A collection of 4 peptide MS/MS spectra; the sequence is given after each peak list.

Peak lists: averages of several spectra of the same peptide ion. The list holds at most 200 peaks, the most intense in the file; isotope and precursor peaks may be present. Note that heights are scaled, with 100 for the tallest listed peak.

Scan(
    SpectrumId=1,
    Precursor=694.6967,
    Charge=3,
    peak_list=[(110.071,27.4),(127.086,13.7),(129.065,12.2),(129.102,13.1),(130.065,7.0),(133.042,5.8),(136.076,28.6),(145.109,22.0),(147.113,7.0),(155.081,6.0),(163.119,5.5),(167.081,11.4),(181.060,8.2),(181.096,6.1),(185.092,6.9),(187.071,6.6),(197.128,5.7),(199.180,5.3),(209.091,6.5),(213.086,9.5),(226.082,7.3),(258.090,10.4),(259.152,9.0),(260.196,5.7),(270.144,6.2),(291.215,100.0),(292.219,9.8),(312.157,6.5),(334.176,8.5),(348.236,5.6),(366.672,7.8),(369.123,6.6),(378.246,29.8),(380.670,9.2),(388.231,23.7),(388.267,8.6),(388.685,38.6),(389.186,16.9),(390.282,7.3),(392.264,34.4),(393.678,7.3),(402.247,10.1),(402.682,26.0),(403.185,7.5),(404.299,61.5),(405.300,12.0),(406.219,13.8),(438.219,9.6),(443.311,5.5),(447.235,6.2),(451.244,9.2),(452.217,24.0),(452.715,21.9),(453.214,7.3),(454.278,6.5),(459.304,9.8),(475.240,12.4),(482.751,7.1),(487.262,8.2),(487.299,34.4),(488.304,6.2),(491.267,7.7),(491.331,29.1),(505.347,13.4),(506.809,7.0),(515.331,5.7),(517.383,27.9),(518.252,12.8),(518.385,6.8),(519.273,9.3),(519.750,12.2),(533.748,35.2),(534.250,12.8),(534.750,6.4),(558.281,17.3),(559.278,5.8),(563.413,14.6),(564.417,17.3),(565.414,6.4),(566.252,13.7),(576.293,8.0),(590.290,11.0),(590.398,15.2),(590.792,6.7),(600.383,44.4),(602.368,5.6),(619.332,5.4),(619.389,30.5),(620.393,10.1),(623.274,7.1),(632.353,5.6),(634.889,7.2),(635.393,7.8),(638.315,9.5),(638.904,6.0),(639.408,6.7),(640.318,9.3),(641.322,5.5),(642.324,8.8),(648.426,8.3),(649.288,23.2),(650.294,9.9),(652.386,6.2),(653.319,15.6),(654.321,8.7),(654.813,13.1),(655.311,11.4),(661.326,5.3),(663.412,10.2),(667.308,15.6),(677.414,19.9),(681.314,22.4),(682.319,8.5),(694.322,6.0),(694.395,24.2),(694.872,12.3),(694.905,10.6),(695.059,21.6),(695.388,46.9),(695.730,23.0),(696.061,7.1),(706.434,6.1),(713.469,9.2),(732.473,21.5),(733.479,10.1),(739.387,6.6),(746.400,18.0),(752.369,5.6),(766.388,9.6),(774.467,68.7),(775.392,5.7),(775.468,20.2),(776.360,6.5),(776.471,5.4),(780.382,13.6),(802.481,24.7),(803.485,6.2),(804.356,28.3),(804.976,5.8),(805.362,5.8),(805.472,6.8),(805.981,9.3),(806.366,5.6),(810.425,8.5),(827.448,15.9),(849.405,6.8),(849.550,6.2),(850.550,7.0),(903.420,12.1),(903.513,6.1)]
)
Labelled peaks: 291.215 is y1 +K(+144.10) | 404.299 is y2 +I | 517.383 is y3 +I | 677.414 is y4 +C(+57.02) | 774.467 is y5 +P | 903.513 is y6 +E | 259.152 is b1 +(+144.10)-N | 406.219 is b2 +F | 566.252 is b3 +C(+57.02) | 804.356 is b5 +TH | 402.682 is b5++ | 903.420 is b6 +V | 452.217 is b6++ | 533.748 is b7++ +Y | 590.290 is b8++ +I | 654.813 is b9++ +E | 649.288 is b4-H2O | 393.678 is b5-H2O++ | 776.360 is a5 | 110.071 is H immonium | 133.042 is C(cam) immonium | 136.076 is Y immonium | 145.109 is tag ion | 292.219 is y1 M+1 | 403.185 is b5++ M+1 | 405.300 is y2 M+1 | 452.715 is b6++ M+1 | 453.214 is b6++ M+2 | 518.385 is y3 M+1 | 534.250 is b7++ M+1 | 534.750 is b7++ M+2 | 590.792 is b8++ M+1 | 650.294 is b4-H2O M+1 | 655.311 is b9++ M+1 | 775.468 is y5 M+1 | 776.471 is y5 M+2 | 805.362 is b5 M+1 | 806.366 is b5 M+2
Ranked matches:
1. (+144.10)-NFC(+57.02)THVYIEPC(+57.02)IIK(+144.10), 99%
PTMs: an iTRAQ 4-plex tag on the N-terminus, carbamidomethylation on C3, carbamidomethylation on C11 and an iTRAQ 4-plex tag on K14

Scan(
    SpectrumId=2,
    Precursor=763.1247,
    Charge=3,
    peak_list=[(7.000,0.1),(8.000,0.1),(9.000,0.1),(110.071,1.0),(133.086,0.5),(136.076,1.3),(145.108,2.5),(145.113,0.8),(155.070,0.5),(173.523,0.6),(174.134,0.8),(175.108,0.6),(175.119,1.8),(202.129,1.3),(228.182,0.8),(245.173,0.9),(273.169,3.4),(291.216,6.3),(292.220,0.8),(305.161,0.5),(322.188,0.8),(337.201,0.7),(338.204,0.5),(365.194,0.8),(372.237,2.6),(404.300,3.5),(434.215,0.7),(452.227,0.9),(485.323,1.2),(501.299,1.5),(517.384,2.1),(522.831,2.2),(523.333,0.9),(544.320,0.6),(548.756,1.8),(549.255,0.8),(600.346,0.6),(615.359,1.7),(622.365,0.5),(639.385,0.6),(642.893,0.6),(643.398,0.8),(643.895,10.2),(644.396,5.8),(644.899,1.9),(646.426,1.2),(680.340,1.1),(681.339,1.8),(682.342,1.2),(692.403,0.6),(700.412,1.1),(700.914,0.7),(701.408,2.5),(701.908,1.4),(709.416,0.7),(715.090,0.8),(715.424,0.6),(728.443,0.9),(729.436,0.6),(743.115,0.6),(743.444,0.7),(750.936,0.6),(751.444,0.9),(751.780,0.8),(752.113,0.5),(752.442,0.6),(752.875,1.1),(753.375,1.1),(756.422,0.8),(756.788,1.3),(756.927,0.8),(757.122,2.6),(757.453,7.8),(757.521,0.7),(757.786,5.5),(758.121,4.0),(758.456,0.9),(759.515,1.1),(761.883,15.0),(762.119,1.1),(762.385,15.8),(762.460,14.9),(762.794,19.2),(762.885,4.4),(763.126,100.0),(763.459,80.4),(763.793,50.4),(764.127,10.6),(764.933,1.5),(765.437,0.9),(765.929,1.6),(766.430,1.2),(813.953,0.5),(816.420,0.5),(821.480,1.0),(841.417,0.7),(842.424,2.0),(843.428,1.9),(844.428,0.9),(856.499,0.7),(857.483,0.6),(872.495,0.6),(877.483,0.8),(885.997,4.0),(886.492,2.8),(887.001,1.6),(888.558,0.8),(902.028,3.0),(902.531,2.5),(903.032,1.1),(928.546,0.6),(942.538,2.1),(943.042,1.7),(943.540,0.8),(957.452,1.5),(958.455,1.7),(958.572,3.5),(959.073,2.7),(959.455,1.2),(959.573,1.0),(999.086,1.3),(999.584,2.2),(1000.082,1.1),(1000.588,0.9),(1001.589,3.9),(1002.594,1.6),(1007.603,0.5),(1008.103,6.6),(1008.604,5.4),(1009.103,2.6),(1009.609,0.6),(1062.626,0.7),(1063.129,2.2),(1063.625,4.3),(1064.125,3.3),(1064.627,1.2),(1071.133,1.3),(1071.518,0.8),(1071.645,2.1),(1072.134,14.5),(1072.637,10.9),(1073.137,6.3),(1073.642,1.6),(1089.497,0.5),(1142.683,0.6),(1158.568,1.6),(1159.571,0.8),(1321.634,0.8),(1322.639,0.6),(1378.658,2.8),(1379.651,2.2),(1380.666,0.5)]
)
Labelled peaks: 291.216 is y1 +K(+144.10) | 404.300 is y2 +L | 517.384 is y3 +I | 646.426 is y4 +E | 759.515 is y5 +I | 888.558 is y6 +E | 522.831 is y7++ +R | 643.895 is y9++ +LE | 701.408 is y10++ +D | 765.929 is y11++ +E | 902.028 is y12++ +K(+144.10) | 958.572 is y13++ +I | 639.385 is y13+++ | 1008.103 is y14++ +V | 273.169 is b1 +(+144.10)-Q | 372.237 is b2 +V | 485.323 is b3 +I | 757.521 is b4 +K(+144.10) | 1001.589 is b6 +ED | 501.299 is b6++ | 622.365 is b8++ +LE | 700.412 is b9++ +R | 764.933 is b10++ +E | 821.480 is b11++ +I | 885.997 is b12++ +E | 942.538 is b13++ +I | 999.086 is b14++ +L | 692.403 is y10-H2O++ | 999.584 is y14-NH3++ | 756.422 is b10-NH3++ | 877.483 is b12-NH3++ | 245.173 is a1 | 757.122 is parent-H2O+++ | 757.453 is parent-NH3+++ | 763.126 is parent+++ | 145.108 is tag ion | 292.220 is y1 M+1 | 523.333 is y7++ M+1 | 644.396 is y9++ M+1 | 644.899 is y9++ M+2 | 700.914 is b9++ M+1 | 701.908 is y10++ M+1 | 756.927 is b10-NH3++ M+1 | 757.786 is parent-NH3+++ M+1 | 758.121 is parent-NH3+++ M+2 | 758.456 is parent-NH3+++ M+3 | 763.459 is parent+++ M+1 | 763.793 is parent+++ M+2 | 764.127 is parent+++ M+3 | 765.437 is b10++ M+1 | 766.430 is y11++ M+1 | 886.492 is b12++ M+1 | 887.001 is b12++ M+2 | 902.531 is y12++ M+1 | 903.032 is y12++ M+2 | 943.042 is b13++ M+1 | 943.540 is b13++ M+2 | 959.073 is y13++ M+1 | 959.573 is y13++ M+2 | 1000.082 is y14-NH3++ M+1 | 1000.588 is y14-NH3++ M+2 | 1002.594 is b6 M+1 | 1008.604 is y14++ M+1 | 1009.103 is y14++ M+2 | 1009.609 is y14++ M+3
Ranked matches:
1. (+144.10)-QVIK(+144.10)EDLEREIEILK(+144.10), 99%
PTMs: an iTRAQ 4-plex tag on the N-terminus, an iTRAQ 4-plex tag on K4 and an iTRAQ 4-plex tag on K15

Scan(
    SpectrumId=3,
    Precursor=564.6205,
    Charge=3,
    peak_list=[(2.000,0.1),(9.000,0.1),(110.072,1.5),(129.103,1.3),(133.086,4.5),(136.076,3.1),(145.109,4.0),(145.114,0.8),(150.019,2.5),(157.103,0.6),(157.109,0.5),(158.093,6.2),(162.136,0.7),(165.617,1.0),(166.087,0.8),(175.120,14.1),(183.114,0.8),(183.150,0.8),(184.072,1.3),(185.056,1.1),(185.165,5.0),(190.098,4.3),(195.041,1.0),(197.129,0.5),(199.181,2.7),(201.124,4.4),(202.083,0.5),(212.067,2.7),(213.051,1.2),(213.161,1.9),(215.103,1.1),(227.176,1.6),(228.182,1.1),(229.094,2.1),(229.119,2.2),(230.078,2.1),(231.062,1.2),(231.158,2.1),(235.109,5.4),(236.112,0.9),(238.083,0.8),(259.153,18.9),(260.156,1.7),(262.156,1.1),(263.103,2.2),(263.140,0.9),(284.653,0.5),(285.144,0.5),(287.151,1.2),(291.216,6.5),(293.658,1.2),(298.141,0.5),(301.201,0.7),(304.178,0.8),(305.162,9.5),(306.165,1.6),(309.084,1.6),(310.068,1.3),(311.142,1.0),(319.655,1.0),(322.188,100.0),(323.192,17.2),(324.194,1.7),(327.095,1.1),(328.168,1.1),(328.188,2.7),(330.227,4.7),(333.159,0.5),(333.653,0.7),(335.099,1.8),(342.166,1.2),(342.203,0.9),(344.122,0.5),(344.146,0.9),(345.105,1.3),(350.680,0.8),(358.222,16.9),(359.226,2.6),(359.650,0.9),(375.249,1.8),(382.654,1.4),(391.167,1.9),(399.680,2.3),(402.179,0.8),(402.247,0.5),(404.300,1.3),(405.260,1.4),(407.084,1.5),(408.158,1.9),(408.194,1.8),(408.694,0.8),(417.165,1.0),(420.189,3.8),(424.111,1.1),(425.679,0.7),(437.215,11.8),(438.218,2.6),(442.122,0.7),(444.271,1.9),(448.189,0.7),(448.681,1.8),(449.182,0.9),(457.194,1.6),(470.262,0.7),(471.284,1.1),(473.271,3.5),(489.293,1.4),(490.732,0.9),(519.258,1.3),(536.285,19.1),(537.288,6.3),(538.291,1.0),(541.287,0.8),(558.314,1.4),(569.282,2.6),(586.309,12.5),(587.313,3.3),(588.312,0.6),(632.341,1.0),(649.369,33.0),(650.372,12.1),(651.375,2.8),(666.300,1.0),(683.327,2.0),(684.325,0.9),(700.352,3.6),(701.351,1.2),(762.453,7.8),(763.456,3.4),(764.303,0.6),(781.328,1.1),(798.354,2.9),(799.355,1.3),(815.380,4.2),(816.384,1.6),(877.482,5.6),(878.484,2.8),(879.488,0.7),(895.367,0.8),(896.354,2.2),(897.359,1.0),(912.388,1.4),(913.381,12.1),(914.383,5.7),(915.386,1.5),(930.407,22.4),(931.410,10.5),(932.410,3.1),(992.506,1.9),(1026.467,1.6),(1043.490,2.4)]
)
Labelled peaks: 175.120 is y1 +R | 322.188 is y2 +F | 437.215 is y3 +D | 536.285 is y4 +V | 649.369 is y5 +L | 762.453 is y6 +I | 877.482 is y7 +D | 992.506 is y8 +D | 259.153 is b1 +(+144.10)-N | 358.222 is b2 +V | 586.309 is b4 +NN | 700.352 is b5 +N | 815.380 is b6 +D | 930.407 is b7 +D | 1043.490 is b8 +I | 157.109 is y1-H2O | 158.093 is y1-NH3 | 304.178 is y2-H2O | 305.162 is y2-NH3 | 420.189 is y3-NH3 | 519.258 is y4-NH3 | 632.341 is y5-NH3 | 569.282 is b4-NH3 | 683.327 is b5-NH3 | 798.354 is b6-NH3 | 912.388 is b7-H2O | 913.381 is b7-NH3 | 1026.467 is b8-NH3 | 231.158 is a1 | 330.227 is a2 | 444.271 is a3 | 558.314 is a4 | 185.165 is LV-CO internal | 199.181 is IL-CO internal | 201.124 is DI-CO internal | 202.083 is ND-CO internal | 213.161 is LV internal | 215.103 is VD internal | 227.176 is IL internal | 229.094 is NN internal | 229.119 is DI internal | 230.078 is ND internal | 231.062 is DD internal | 235.109 is DF-CO internal | 263.103 is DF internal | 328.168 is VNN internal | 328.188 is LVD internal | 342.203 is DIL internal | 344.122 is NND internal | 344.146 is DDI internal | 345.105 is NDD internal | 145.109 is tag ion | 236.112 is DF-CO internal M+1 | 260.156 is b1 M+1 | 306.165 is y2-NH3 M+1 | 323.192 is y2 M+1 | 324.194 is y2 M+2 | 359.226 is b2 M+1 | 438.218 is y3 M+1 | 537.288 is y4 M+1 | 538.291 is y4 M+2 | 587.313 is b4 M+1 | 588.312 is b4 M+2 | 650.372 is y5 M+1 | 651.375 is y5 M+2 | 684.325 is b5-NH3 M+1 | 701.351 is b5 M+1 | 763.456 is y6 M+1 | 799.355 is b6-NH3 M+1 | 816.384 is b6 M+1 | 878.484 is y7 M+1 | 879.488 is y7 M+2 | 914.383 is b7-NH3 M+1 | 915.386 is b7-NH3 M+2 | 931.410 is b7 M+1 | 932.410 is b7 M+2
Ranked matches:
1. (+144.10)-NVNNNDDILVDFR, 99%
PTMs: an iTRAQ 4-plex tag on the N-terminus

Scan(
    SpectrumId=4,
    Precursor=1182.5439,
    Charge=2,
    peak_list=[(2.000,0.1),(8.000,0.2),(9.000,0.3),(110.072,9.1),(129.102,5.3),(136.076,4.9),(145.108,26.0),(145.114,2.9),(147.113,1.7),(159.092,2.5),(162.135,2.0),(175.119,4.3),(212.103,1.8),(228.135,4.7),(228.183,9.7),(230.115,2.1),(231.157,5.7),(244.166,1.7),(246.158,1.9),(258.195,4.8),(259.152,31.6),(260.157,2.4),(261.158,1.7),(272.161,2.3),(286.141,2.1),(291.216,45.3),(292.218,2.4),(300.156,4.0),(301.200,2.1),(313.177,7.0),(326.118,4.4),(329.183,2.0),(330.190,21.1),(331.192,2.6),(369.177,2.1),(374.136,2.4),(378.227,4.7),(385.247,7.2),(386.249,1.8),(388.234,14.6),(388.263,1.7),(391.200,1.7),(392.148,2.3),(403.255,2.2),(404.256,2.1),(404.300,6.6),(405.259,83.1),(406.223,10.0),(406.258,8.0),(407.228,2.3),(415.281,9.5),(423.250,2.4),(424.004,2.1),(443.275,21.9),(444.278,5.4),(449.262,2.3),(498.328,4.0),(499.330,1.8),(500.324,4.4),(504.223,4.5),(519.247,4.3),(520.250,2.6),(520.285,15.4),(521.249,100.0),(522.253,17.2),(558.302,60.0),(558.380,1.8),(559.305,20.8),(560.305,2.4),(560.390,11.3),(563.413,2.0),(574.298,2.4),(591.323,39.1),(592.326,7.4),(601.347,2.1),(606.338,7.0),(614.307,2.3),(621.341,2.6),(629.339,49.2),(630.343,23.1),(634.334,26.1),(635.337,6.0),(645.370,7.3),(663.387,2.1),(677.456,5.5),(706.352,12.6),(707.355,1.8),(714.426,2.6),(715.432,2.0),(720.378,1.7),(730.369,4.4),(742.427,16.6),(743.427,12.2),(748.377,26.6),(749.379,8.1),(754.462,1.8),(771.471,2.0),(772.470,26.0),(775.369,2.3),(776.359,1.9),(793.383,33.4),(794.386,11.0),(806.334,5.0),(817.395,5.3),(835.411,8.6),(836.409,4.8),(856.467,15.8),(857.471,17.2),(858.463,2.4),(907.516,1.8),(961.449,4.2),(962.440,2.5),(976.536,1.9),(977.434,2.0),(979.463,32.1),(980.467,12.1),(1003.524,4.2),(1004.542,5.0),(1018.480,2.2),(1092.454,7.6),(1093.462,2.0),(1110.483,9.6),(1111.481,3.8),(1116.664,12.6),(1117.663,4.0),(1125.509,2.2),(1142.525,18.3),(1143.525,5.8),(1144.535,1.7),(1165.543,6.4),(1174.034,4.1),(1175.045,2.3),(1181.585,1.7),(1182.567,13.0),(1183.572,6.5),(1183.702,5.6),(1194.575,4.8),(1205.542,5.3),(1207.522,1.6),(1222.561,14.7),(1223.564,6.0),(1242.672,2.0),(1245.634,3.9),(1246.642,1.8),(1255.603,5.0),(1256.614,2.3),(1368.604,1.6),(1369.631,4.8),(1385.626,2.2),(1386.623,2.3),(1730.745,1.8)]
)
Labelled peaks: 291.216 is y1 +K(+144.10) | 405.259 is y2 +N | 520.285 is y3 +D | 591.323 is y4 +A | 706.352 is y5 +D | 793.383 is y6 +S | 979.463 is y7 +W | 1142.525 is y8 +Y | 1255.603 is y9 +L | 1730.745 is y13 | 259.152 is b1 +(+144.10)-N | 406.223 is b2 +F | 521.249 is b3 +D | 634.334 is b4 +L | 748.377 is b5 +N | 835.411 is b6 +S | 1222.561 is b9 +C(+57.02)NL | 1385.626 is b10 +Y | 388.234 is y2-NH3 | 574.298 is y4-NH3 | 775.369 is y6-H2O | 776.359 is y6-NH3 | 961.449 is y7-H2O | 962.440 is y7-NH3 | 1125.509 is y8-NH3 | 504.223 is b3-NH3 | 730.369 is b5-H2O | 817.395 is b6-H2O | 977.434 is b7-H2O | 1092.454 is b8-NH3 | 1205.542 is b9-NH3 | 1368.604 is b10-NH3 | 231.157 is a1 | 378.227 is a2 | 606.338 is a4 | 720.378 is a5 | 1194.575 is a9 | 1174.034 is parent-NH3++ | 228.135 is LN internal | 391.200 is NLY internal | 136.076 is Y immonium | 159.092 is W immonium | 145.108 is tag ion | 260.157 is b1 M+1 | 292.218 is y1 M+1 | 406.258 is y2 M+1 | 407.228 is b2 M+1 | 522.253 is b3 M+1 | 592.326 is y4 M+1 | 635.337 is b4 M+1 | 707.355 is y5 M+1 | 749.379 is b5 M+1 | 794.386 is y6 M+1 | 836.409 is b6 M+1 | 980.467 is y7 M+1 | 1093.462 is b8-NH3 M+1 | 1143.525 is y8 M+1 | 1144.535 is y8 M+2 | 1223.564 is b9 M+1 | 1256.614 is y9 M+1 | 1386.623 is b10 M+1
Ranked matches:
1. (+144.10)-NFDLNSC(+57.02)NLYWSDADNK(+144.10), 99%
PTMs: an iTRAQ 4-plex tag on the N-terminus, carbamidomethylation on C7 and an iTRAQ 4-plex tag on K17

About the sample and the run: The sample was prepared from Plasmodium falciparum. Fragmentation by HCD.